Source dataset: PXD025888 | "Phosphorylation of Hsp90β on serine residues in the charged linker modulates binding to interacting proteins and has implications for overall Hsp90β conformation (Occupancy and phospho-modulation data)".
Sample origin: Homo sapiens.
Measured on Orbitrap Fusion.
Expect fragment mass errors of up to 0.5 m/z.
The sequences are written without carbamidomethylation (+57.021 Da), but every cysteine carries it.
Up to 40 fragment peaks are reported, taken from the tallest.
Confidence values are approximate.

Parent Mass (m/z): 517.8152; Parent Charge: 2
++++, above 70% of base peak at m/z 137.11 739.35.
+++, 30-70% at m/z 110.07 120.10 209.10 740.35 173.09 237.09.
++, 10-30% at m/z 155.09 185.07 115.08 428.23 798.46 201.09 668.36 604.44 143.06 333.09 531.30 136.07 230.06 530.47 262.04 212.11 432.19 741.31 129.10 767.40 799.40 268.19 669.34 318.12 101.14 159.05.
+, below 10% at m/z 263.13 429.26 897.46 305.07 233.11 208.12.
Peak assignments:
155.09,y1
268.19,y2
798.46,y7
897.46,y8
237.09,b2
668.36,b6
767.40,b7
137.11,y1-H2O
318.12,b3-H2O
209.10,a2
120.10,Imm-F
669.34,b6+i
799.40,y7+i
Candidate peptides:
* HVVFGQVIK[Label:13C(6)15N(2)] (firm)
PTMs: a heavy SILAC label on K9
Molecular formula: C43[13C]6H79N11[15N]2O11
Precursor mass error: -0.5 ppm
Backbone bonds with an ion: 5 of 8
Observed mass: 1033.616 Da